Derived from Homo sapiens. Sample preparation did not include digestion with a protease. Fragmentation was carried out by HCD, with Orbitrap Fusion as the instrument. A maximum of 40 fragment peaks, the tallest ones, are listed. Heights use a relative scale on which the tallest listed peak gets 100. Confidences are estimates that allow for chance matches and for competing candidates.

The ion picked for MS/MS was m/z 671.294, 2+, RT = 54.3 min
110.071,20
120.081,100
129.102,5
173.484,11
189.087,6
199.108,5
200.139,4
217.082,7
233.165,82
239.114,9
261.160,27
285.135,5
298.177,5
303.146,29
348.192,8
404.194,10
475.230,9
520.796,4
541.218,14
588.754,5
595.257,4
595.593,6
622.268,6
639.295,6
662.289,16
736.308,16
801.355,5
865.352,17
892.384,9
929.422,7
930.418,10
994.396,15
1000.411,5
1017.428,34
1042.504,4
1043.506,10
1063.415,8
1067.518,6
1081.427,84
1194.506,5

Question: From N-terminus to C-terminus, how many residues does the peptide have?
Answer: It contains 11 residues.

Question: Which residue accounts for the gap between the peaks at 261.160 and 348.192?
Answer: Spacing 87.032 -> serine (S), residue mass 87.032.

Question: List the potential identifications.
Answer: FLSEENM[Oxidation]ATHF
P(correct): 99%
Alternatives: none in contention

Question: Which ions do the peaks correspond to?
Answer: 303.15 [y2], 404.19 [y3], 475.23 [y4], 622.27 [y5], 736.31 [y6], 865.35 [y7], 994.40 [y8], 1081.43 [y9], 541.22 [y9++], 1194.51 [y10], 261.16 [b2], 348.19 [b3], 588.75 [b10++], 285.14 [y2-H2O], 801.36 [y7-CH4SO], 1017.43 [y9-CH4SO], 1063.42 [y9-H2O], 233.17 [a2], 639.30 [p-CH4SO++], 662.29 [p-H2O++], 189.09 [internal SE-CO], 217.08 [internal SE], 239.11 [internal TH], 110.07 [imm. H], 120.08 [imm. F]

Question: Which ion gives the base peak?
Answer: m/z 120.081 represents imm. F, namely the immonium ion of phenylalanine.

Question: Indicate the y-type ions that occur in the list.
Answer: y2, y3, y4, y5, y6, y7, y8, y9 and y10.

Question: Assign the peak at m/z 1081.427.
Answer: You are looking at y9 at m/z 1081.427, which corresponds to the last 9 residues (SEENMATHF), charge 1+.

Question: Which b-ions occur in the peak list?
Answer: b2, b3 and b10.